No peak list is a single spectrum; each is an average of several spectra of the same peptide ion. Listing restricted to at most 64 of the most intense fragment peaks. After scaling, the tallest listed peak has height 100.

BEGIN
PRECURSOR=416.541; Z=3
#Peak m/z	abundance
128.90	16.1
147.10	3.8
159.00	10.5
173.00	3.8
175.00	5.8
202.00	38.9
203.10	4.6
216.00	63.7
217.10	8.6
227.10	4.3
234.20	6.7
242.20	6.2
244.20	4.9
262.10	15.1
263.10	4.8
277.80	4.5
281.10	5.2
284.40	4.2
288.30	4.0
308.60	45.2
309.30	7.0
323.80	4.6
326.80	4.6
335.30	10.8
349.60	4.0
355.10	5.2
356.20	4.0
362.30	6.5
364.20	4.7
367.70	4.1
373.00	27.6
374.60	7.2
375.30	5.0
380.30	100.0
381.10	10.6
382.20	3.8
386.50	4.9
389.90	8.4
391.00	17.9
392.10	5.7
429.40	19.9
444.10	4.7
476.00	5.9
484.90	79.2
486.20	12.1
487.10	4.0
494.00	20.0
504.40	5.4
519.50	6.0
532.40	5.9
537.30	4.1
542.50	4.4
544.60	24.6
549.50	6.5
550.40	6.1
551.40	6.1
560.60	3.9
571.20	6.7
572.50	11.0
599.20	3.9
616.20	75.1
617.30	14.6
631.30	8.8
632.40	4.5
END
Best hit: C[Carbamidomethyl]TELKPDWAK (confidence 99%)
Modified residues: carbamidomethylation on C1
Elemental formula: C55H86N14O17S
Calculated mass: 1246.6016 Da
Backbone bonds with an ion: 5 of 9
Protein match: Heat shock protein sti1 homolog (sti1, Q9USI5)
Location: 62-71
Organism: Schizosaccharomyces pombe
Peak assignments:
y1: 147.10
Imm-W: 159.00
b2: 262.10
y5^2: 308.60
b3-18 or y6^2: 373.00
b3: 391.00
b3 iso1: 392.10
y7^2: 429.40
y8-18^2: 484.90
b4-18: 486.20
b4-18 iso1: 487.10
y8^2: 494.00
y9^2: 544.60
y5: 616.20
y5 iso1: 617.30

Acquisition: The sample comes from Schizosaccharomyces pombe. Acquired with CID fragmentation. Fragment m/z values are accurate only to about 0.5.